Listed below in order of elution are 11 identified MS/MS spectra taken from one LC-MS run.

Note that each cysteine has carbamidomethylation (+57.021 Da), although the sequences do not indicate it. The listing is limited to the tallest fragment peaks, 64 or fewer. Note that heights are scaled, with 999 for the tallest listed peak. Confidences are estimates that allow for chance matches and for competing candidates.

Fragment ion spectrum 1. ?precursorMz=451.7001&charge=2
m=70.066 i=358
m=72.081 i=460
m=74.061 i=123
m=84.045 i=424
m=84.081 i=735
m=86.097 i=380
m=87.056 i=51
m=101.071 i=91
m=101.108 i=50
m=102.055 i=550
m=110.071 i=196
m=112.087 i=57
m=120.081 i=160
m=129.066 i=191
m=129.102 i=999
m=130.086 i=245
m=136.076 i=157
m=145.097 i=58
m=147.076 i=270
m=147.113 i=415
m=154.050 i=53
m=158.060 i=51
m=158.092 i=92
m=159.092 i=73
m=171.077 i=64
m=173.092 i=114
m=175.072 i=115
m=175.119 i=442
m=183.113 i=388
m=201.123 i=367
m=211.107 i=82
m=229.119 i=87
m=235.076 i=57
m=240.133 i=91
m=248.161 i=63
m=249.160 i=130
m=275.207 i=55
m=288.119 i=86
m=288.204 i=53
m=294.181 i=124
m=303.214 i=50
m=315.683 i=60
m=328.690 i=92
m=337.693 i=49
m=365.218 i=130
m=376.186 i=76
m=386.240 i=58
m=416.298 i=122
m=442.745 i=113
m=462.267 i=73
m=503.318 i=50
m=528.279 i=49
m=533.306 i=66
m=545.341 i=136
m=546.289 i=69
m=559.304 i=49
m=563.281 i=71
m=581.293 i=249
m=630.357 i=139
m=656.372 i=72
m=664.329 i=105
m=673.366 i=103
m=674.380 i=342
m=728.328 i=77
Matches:
  SSM(ox)SEAFK: 0.99
Mass error: +0.6 ppm; Backbone bonds with an ion: 5 of 7; From protein: ABCA5 (MEDL_57467, A0A8S3UP62); Neutral mass: 901.386 Da
Fragment annotation: 84.045 [immonium E-H2O], 84.081 [immonium K-NH3], 101.108 [immonium K], 102.055 [immonium E], 120.081 [immonium F], 129.102 [y1-H2O], 130.086 [y1-NH3], 147.076 [a2], 147.113 [y1], 175.072 [b2], 294.181 [y2], 365.218 [y3], 563.281 [y5-H2O], 581.293 [y5], 664.329 [y6-CH4SO], 728.328 [y6]

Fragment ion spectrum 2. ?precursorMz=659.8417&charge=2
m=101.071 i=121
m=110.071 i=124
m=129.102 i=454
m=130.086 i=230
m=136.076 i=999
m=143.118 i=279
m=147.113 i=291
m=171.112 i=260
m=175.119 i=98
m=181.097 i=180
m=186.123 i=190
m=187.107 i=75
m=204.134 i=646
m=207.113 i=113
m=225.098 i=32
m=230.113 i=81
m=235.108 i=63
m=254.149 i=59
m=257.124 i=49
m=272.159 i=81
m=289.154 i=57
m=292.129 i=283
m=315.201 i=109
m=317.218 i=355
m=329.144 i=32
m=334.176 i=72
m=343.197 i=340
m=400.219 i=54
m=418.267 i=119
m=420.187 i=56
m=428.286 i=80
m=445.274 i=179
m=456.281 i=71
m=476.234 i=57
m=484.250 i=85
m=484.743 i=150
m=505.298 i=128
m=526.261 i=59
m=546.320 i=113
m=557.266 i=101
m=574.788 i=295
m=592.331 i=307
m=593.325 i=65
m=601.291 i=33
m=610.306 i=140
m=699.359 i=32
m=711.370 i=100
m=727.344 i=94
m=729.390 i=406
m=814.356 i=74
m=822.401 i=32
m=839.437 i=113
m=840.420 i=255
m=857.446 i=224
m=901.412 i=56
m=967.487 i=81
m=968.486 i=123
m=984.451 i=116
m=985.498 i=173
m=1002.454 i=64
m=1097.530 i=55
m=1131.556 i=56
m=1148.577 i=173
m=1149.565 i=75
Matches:
  VAYQQHSSTLGK: 0.99
Mass error: +0.9 ppm; Backbone bonds with an ion: 11 of 11; From protein: Septin (MEDL_22122, A0A8S3RF37); Neutral mass: 1317.669 Da
Fragment annotation: 101.071 [immonium Q], 110.071 [immonium H], 129.102 [y1-H2O], 130.086 [y1-NH3], 136.076 [immonium Y], 143.118 [a2], 147.113 [y1], 171.112 [b2], 186.123 [y2-H2O], 187.107 [y2-NH3], 204.134 [y2], 207.113 [int. AY-CO], 225.098 [int. HS], 235.108 [int. AY], 254.149 [int. TLG-H2O], 257.124 [int. QQ], 272.159 [int. TLG], 292.129 [int. YQ], 317.218 [y3], 334.176 [b3], 418.267 [y4], 420.187 [int. YQQ], 484.250 [y9-H2O++], 484.743 [y9-NH3++], 505.298 [y5], 574.788 [y10++], 592.331 [y6], 610.306 [y11++], 699.359 [a6], 711.370 [y7-H2O], 727.344 [b6], 729.390 [y7], 839.437 [y8-H2O], 840.420 [y8-NH3], 857.446 [y8], 901.412 [b8], 967.487 [y9-H2O], 968.486 [y9-NH3], 984.451 [b9-H2O], 985.498 [y9], 1002.454 [b9], 1097.530 [b10-H2O], 1148.577 [y10]

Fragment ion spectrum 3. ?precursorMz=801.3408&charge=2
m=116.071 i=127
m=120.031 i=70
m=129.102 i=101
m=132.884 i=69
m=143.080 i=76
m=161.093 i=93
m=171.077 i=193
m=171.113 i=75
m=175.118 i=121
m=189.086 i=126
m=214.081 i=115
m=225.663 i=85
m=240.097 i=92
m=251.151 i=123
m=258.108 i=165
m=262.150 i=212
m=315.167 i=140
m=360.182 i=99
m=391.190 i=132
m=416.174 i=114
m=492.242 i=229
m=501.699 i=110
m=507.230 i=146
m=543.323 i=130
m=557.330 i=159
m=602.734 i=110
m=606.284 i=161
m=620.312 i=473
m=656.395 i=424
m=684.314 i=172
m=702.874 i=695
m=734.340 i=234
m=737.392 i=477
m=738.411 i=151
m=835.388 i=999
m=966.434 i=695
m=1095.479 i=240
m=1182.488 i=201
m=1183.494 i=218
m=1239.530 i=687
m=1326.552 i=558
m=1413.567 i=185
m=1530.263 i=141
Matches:
  STSSGSEMTQNTESR: 0.99
Mass error: +2.2 ppm; Backbone bonds with an ion: 13 of 14; Neutral mass: 1600.667 Da
Fragment annotation: 161.093 [a2], 171.077 [b2-H2O], 175.118 [y1], 189.086 [b2], 258.108 [b3-H2O], 262.150 [y2], 391.190 [y3], 492.242 [y4], 606.284 [y5], 734.340 [y6], 835.388 [y7], 966.434 [y8], 1095.479 [y9], 1182.488 [y10], 1183.494 [y10 iso1], 1239.530 [y11], 1326.552 [y12], 1413.567 [y13]

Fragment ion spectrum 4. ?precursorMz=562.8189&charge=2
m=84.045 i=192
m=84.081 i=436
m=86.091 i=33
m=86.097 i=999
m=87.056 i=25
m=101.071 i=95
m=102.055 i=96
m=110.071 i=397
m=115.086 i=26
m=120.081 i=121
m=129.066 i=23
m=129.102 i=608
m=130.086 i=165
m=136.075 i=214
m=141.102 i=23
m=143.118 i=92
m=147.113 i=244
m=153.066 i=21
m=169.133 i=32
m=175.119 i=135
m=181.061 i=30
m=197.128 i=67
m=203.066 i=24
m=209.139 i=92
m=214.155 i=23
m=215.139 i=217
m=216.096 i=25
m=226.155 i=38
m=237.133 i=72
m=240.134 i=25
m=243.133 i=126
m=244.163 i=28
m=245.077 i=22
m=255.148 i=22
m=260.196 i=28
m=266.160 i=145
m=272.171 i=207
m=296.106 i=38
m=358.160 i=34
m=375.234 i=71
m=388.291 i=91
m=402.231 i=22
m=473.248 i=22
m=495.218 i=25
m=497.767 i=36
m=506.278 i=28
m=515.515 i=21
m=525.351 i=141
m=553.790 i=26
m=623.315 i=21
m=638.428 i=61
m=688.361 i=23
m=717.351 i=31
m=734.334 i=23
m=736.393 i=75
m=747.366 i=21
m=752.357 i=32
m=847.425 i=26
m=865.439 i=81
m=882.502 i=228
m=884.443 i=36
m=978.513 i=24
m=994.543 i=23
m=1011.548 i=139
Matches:
  IEDEIHKLK: 0.99
Mass error: -0.4 ppm; Backbone bonds with an ion: 8 of 8; From protein: MRPS27 (MEDL_52576, A0A8S3UC83); Neutral mass: 1123.623 Da
Fragment annotation: 84.045 [immonium E-H2O], 84.081 [immonium K-NH3], 86.097 [immonium L/I], 102.055 [immonium E], 110.071 [immonium H], 129.102 [y1-H2O], 130.086 [y1-NH3], 147.113 [y1], 215.139 [a2], 243.133 [b2], 245.077 [int. ED], 260.196 [y2], 266.160 [int. HK], 358.160 [b3], 375.234 [y6-H2O++], 388.291 [y3], 495.218 [int. DEIH], 497.767 [y8-NH3++], 506.278 [y8++], 525.351 [y4], 638.428 [y5], 847.425 [b7-H2O], 865.439 [b7], 882.502 [y7], 1011.548 [y8]

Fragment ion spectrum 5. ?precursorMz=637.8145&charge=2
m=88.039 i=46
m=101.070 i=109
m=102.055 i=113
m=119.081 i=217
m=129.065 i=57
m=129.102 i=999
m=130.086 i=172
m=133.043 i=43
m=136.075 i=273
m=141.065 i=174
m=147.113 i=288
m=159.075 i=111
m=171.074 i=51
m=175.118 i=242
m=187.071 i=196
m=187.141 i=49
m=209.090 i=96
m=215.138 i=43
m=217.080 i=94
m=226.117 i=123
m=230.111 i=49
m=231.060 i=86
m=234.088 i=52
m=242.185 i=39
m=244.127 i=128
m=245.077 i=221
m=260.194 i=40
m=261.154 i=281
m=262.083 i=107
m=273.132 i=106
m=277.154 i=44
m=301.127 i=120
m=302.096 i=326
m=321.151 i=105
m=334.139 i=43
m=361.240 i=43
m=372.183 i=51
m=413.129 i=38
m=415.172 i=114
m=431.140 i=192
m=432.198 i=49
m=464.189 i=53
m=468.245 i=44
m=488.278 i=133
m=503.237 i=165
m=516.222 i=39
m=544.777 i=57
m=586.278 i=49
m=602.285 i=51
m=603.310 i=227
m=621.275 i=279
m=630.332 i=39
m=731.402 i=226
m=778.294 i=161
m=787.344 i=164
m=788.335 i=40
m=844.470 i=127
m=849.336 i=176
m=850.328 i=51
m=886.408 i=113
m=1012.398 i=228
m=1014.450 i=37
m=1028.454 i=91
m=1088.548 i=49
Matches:
  ADDELKDVQNK: 0.99
Mass error: -0.4 ppm; Backbone bonds with an ion: 10 of 10; From protein: STIM2 (MEDL_51879, A0A8S3U2D4); Neutral mass: 1273.614 Da
Fragment annotation: 88.039 [immonium D], 101.070 [immonium Q], 102.055 [immonium E], 129.102 [y1-H2O], 130.086 [y1-NH3], 147.113 [y1], 159.075 [a2], 187.071 [b2], 244.127 [y2-NH3], 261.154 [y2], 302.096 [b3], 372.183 [y3-NH3], 413.129 [b4-H2O], 431.140 [b4], 488.278 [y4], 544.777 [y9++], 586.278 [y5-NH3], 602.285 [y10++], 603.310 [y5], 731.402 [y6], 787.344 [b7], 844.470 [y7], 886.408 [b8], 1014.450 [b9], 1088.548 [y9]

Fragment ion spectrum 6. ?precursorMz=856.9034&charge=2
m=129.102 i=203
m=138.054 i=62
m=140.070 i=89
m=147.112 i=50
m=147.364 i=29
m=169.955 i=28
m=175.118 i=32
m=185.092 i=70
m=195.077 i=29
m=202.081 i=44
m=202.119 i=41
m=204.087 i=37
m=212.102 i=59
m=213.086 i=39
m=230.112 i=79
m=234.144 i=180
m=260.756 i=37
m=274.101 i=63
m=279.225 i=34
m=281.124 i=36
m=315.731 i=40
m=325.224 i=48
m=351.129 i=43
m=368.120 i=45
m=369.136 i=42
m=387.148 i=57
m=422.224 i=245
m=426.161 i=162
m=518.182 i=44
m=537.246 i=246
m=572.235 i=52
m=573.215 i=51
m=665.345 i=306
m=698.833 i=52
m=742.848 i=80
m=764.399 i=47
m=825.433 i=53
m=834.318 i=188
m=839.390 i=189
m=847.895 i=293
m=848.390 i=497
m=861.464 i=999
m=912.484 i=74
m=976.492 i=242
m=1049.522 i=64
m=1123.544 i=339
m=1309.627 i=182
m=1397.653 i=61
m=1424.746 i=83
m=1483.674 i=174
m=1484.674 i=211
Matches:
  QTSSGEFDPVKDSTSK: 0.99
Mass error: +1.3 ppm; Backbone bonds with an ion: 11 of 15; Neutral mass: 1711.792 Da
Fragment annotation: 129.102 [y1-H2O], 147.112 [y1], 202.119 [a2], 212.102 [b2-H2O], 213.086 [b2-NH3], 230.112 [b2], 234.144 [y2], 274.101 [int. SGE], 325.224 [int. PVK], 387.148 [b4-NH3], 422.224 [y4], 537.246 [y5], 572.235 [b6-H2O], 573.215 [b6-NH3], 665.345 [y6], 698.833 [y13++], 834.318 [b8-H2O], 847.895 [p-H2O++], 848.390 [p-NH3++], 861.464 [y8], 976.492 [y9], 1123.544 [y10], 1309.627 [y12], 1483.674 [y14], 1484.674 [y14 iso1]

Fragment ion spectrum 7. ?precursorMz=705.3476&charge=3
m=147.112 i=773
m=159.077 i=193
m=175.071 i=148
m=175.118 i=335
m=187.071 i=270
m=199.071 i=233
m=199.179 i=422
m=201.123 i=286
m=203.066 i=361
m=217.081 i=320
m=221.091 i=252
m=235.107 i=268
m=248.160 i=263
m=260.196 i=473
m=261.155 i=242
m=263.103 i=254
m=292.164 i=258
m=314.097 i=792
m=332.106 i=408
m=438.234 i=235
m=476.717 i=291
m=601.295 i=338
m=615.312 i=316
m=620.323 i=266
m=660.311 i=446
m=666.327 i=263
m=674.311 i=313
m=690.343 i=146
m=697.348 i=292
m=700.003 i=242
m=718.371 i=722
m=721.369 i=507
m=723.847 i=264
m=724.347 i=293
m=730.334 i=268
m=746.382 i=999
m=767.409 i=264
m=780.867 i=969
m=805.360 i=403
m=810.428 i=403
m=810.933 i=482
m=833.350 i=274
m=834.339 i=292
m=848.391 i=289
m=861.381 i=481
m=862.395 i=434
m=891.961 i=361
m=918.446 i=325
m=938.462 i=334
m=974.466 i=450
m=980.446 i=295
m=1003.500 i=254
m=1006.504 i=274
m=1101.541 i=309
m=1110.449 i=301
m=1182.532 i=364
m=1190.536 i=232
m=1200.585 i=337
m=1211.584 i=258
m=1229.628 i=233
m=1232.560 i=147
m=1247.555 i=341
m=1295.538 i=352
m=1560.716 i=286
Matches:
  DSEYKGPRDEGIVNYMIK: 0.99
Mass error: +2.8 ppm; Backbone bonds with an ion: 10 of 17; From protein: Protein disulfide-isomerase (MEDL_18638, A0A8S3RB33); Neutral mass: 2113.021 Da
Fragment annotation: 147.112 [y1], 175.071 [a2], 203.066 [b2], 260.196 [y2], 314.097 [b3-H2O], 332.106 [b3], 674.311 [b12++], 723.847 [b13++], 724.347 [b13++ iso1], 746.382 [y13++], 767.409 [y6], 780.867 [b14++], 810.428 [y14++], 810.933 [y14++ iso1], 862.395 [b15++], 891.961 [y15++], 1560.716 [b14]

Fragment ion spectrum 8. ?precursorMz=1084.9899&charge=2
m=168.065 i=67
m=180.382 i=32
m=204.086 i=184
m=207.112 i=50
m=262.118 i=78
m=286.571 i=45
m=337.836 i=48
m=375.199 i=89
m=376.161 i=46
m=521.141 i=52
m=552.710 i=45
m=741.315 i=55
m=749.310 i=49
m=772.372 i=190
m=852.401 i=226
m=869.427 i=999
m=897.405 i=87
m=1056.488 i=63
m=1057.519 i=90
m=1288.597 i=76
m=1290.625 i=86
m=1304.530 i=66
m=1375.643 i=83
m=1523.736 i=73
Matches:
  FNNPSSFSGFTNPPNWNNK: 0.90
Mass error: -2.7 ppm; Backbone bonds with an ion: 7 of 18; From protein: Cell cycle control protein 50A,CDC50 family protein chat-1,ALA-interacting subunit 3,Cell cycle control protein 50B,Cell cycle control protein 50C,ALA-interacting subunit 1 (MEDL_66739, A0A8S3VNC4); Neutral mass: 2167.965 Da
Fragment annotation: 262.118 [b2], 375.199 [y3], 376.161 [b3], 772.372 [y6], 852.401 [y7-NH3], 869.427 [y7], 897.405 [y16++], 1288.597 [y11], 1375.643 [y12]

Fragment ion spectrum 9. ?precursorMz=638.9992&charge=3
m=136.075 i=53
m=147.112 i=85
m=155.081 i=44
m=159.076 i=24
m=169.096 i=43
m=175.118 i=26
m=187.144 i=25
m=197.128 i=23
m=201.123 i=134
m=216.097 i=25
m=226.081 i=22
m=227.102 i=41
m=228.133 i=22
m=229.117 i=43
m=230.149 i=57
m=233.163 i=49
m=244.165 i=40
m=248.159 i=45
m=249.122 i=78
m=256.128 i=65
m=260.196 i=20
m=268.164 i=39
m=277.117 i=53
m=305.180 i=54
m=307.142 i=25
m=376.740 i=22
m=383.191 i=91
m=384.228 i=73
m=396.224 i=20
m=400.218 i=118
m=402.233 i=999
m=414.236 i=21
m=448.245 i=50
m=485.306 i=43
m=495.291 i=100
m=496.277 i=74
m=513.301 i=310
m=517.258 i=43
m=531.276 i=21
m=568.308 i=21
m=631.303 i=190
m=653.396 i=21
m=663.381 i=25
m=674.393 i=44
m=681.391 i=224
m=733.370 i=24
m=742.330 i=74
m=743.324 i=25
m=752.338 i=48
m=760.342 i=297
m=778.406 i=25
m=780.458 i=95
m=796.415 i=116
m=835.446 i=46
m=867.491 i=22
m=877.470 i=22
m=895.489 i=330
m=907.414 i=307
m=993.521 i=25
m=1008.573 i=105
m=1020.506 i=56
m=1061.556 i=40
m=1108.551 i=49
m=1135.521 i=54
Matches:
  VGDKLPAVDLFENDPGTK: 0.99
Mass error: +1.2 ppm; Backbone bonds with an ion: 13 of 17; From protein: Peroxiredoxin-5 (MEDL_38840, A0A8S3T2U7); Neutral mass: 1913.976 Da
Fragment annotation: 147.112 [y1], 155.081 [int. PG], 159.076 [int. GT], 169.096 [int. PA], 201.123 [int. DL-CO], 229.117 [int. DL], 230.149 [y2-H2O], 248.159 [y2], 249.122 [int. FE-CO], 256.128 [int. PGT], 268.164 [int. PAV], 277.117 [int. FE], 305.180 [y3], 383.191 [b4-NH3], 400.218 [b4], 402.233 [y4], 414.236 [int. GDKL], 448.245 [b9++], 485.306 [a5], 495.291 [b5-H2O], 496.277 [b5-NH3], 513.301 [b5], 517.258 [y5], 631.303 [y6], 653.396 [a7], 663.381 [b7-H2O], 681.391 [b7], 742.330 [y7-H2O], 743.324 [y7-NH3], 760.342 [y7], 780.458 [b8], 867.491 [a9], 877.470 [b9-H2O], 895.489 [b9], 907.414 [y8], 1008.573 [b10], 1020.506 [y9], 1135.521 [y10]

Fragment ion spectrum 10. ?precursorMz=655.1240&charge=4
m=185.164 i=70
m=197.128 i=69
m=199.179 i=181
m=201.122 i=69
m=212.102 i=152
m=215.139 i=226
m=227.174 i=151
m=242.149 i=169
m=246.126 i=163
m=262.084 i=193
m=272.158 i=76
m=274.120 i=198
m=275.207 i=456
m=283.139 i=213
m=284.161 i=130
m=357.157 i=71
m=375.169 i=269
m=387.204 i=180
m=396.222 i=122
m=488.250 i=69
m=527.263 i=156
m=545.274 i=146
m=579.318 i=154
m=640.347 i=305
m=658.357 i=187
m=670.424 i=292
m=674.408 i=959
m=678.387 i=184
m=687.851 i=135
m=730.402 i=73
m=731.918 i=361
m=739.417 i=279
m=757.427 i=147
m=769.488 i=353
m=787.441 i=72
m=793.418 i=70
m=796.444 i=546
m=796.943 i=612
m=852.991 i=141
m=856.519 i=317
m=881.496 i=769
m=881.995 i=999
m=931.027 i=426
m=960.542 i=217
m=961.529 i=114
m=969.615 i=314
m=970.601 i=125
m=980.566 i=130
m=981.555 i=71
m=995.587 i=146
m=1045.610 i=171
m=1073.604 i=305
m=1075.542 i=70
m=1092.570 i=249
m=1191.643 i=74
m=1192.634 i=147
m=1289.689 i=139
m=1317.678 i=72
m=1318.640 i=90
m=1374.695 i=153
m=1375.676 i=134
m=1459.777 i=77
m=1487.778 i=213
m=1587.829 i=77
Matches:
  GLTCLLVVGIEDPVRPEVPNAIKK: 0.99
Mass error: -0.2 ppm; Backbone bonds with an ion: 13 of 23; From protein: Calcium-transporting ATPase (MEDL_42042, A0A8S3TCB2); Neutral mass: 2616.467 Da
Fragment annotation: 197.128 [int. PV], 199.179 [int. LL-CO], 212.102 [int. PN], 215.139 [int. LT], 227.174 [int. LL], 246.126 [int. CL-CO], 262.084 [int. TC], 272.158 [b3], 274.120 [int. CL], 275.207 [y2], 283.139 [int. PNA], 357.157 [int. LTC-H2O], 375.169 [int. LTC], 387.204 [int. CLL], 396.222 [int. PNAI], 488.250 [int. LTCL], 527.263 [b5-H2O], 545.274 [b5], 640.347 [b6-H2O], 658.357 [b6], 670.424 [y6], 674.408 [y12++], 731.918 [y13++], 739.417 [b7-H2O], 757.427 [b7], 769.488 [y7], 787.441 [y14-H2O++], 796.444 [y14++], 796.943 [y14++ iso1], 852.991 [y15++], 881.496 [y16++], 881.995 [y16++ iso1], 931.027 [y17++], 980.566 [y18++], 995.587 [y9]

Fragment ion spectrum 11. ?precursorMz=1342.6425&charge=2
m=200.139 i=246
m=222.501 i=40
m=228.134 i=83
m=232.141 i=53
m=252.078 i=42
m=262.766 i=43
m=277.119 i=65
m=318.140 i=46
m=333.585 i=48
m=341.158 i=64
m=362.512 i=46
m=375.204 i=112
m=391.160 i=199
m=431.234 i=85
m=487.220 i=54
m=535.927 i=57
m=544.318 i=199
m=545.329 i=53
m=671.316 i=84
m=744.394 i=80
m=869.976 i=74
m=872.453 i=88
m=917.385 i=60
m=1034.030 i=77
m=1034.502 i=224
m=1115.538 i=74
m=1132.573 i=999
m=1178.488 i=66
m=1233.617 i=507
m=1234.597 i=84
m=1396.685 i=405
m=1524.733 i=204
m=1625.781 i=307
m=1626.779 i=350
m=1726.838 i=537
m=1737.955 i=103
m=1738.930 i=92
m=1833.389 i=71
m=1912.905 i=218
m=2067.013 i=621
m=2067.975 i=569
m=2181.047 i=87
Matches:
  NIFENPGWTTQYTPYQAELAQGR: 0.99
Mass error: +1.4 ppm; Backbone bonds with an ion: 16 of 22; From protein: Glycine cleavage system P protein (MEDL_18607, A0A8S3R8L1); Neutral mass: 2683.270 Da
Fragment annotation: 200.139 [a2], 228.134 [b2], 232.141 [y2], 277.119 [int. FE], 341.158 [int. PGW], 375.204 [b3], 391.160 [int. FEN], 431.234 [y4], 487.220 [b4-NH3], 544.318 [y5], 671.316 [int. PGWTTQ], 744.394 [y7], 872.453 [y8], 1115.538 [y10-NH3], 1132.573 [y10], 1233.617 [y11], 1396.685 [y12], 1524.733 [y13], 1625.781 [y14], 1626.779 [y14 iso1], 1726.838 [y15], 1912.905 [y16], 2067.013 [y18], 2181.047 [y19]

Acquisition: The sample was taken from Mytilus edulis. Protein cleavage by trypsin. The instrument used was Q Exactive.